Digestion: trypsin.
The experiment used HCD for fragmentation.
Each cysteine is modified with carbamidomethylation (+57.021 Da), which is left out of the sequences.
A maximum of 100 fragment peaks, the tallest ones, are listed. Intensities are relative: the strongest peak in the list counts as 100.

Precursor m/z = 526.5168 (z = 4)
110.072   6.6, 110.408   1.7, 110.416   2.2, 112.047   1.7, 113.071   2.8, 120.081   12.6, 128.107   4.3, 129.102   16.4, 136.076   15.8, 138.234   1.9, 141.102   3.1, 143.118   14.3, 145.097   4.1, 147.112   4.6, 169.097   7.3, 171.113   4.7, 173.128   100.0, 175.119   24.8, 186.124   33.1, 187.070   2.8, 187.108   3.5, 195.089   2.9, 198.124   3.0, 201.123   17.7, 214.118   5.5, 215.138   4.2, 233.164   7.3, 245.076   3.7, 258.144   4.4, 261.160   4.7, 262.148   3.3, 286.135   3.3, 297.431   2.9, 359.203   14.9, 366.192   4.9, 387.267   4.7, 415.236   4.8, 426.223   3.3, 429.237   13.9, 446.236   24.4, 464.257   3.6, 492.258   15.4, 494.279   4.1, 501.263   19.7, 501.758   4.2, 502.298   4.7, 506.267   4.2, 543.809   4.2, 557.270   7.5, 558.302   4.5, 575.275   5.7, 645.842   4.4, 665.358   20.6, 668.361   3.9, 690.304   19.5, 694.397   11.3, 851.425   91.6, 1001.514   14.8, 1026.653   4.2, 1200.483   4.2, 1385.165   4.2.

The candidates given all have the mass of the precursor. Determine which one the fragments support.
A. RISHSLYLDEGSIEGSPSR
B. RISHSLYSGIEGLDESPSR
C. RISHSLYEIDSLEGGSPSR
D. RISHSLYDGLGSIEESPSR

Option B. Matched b and y ion counts: 7 for A, 11 for B, 7 for C and 8 for D.

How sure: high
Peaks accounted for: Imm-H (110.072), Imm-Y (136.076), y1 (175.119), int. SGI (258.144), y2 (262.148), y3 (359.203), b7++ (429.237), y4 (446.236), b9-H2O++ (492.258), b4 (494.279), b9++ (501.263), y5-H2O (557.270), y5 (575.275), y6 (690.304), b6 (694.397), b9 (1001.514)